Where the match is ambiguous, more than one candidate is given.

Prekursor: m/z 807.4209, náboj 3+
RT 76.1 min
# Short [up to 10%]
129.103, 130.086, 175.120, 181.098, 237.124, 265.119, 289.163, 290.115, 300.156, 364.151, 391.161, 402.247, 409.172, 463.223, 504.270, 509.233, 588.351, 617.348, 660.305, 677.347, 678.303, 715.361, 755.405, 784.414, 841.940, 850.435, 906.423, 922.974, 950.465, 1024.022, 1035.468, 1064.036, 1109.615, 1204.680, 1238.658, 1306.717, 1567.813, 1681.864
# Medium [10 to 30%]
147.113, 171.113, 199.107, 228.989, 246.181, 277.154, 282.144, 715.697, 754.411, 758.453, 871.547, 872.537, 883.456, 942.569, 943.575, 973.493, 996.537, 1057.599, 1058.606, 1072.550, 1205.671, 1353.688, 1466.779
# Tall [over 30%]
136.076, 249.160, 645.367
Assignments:
mz,ion
147.113,y1
246.181,y2
504.270,y4
617.348,y5
754.411,y6
883.456,y7
996.537,y8
1109.615,y9
1238.658,y10
1353.688,y11
677.347,y11++
1466.779,y12
1567.813,y13
784.414,y13++
1681.864,y14
922.974,y15++
973.493,y16++
1024.022,y17++
1072.550,y18++
715.361,y18+++
277.154,b2
129.103,y1-H2O
130.086,y1-NH3
1064.036,y18-NH3++
950.465,b16-NH3++
249.160,a2
171.113,int(PT-CO)
181.098,int(PT-H2O)
199.107,int(PT)
237.124,int(TY-CO)
265.119,int(TY)
282.144,int(PTT-H2O)
300.156,int(PTT)
509.233,int(EHLE)
136.076,imm. Y
715.697,y18+++ isotope
Peptide matches:
1) YIPTTYNTLDEILEHLEEVK	0.90
Mods: none
Molecular formula: C110H170N24O37
Precursor error: +10.3 ppm
Matched intensity: 63%
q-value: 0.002
Precursor neutral mass: 2419.241 Da
Order not fixed by the main ion series: Y1-I2

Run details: Digestion: trypsin. The mass spectrometer used was Orbitrap Exploris 480, with HCD as the fragmentation method.